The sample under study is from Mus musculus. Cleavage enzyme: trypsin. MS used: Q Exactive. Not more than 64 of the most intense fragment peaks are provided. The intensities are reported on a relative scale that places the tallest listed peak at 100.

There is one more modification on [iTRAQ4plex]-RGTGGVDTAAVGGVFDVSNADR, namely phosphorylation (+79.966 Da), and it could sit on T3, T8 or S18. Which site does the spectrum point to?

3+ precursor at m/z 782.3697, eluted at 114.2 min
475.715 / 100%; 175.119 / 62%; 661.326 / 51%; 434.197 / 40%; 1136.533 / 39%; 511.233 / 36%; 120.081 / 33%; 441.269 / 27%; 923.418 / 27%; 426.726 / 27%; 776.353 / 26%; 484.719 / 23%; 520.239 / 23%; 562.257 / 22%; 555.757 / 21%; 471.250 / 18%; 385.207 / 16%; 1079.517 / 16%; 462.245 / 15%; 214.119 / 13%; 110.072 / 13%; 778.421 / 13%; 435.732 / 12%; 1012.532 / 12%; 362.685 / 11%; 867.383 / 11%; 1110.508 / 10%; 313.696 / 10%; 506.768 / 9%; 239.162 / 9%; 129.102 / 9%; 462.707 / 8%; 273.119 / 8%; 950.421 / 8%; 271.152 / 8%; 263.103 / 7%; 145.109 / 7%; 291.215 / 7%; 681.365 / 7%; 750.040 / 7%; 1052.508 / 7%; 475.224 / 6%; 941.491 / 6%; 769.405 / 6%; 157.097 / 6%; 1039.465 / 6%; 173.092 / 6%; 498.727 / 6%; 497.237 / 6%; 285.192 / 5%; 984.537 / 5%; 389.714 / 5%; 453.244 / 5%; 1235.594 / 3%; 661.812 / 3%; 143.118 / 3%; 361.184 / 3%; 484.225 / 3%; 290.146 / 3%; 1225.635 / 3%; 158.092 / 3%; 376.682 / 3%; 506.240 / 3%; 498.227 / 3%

T3 is the modified position, so the peptide reads [iTRAQ4plex]-RGT[Phospho]GGVDTAAVGGVFDVSNADR. Looking at b6^2 at 376.682, b7^2 at 434.197 and b7 at 867.383, the match is with T3, not with T8. On the basis of b7^2 at 434.197, y6 at 661.326 and y11 at 1136.533, the site that fits is T3, not S18.

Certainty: 99%
Assignments: immonium F 120.081, internal GV-CO 129.102, whole tag 145.109, internal GV 157.097, y1-NH3 158.092, internal TA 173.092, y1 175.119, internal GGV 214.119, internal FD 263.103, y2-NH3 273.119, y2 290.146, y3 361.184, b6^2 376.682, b7-H3PO4^2 385.207, b7^2 434.197, b8-H3PO4^2 435.732, b3-H3PO4 441.269, b9-H3PO4^2 471.250, y4 475.224, b8-H2O^2 475.715, b8^2 484.719, b10-H3PO4^2 506.768, b9-H2O^2 511.233, b9^2 520.239, b10^2 555.757, y5 562.257, y6 661.326, b7-H3PO4 769.405, y7 776.353, b7 867.383, y8 923.418, b9-H3PO4 941.491, b8-H2O 950.421, b10-H3PO4 1012.532, b9 1039.465, y10 1079.517, b10 1110.508, y11 1136.533, b13-H3PO4 1225.635, y12 1235.594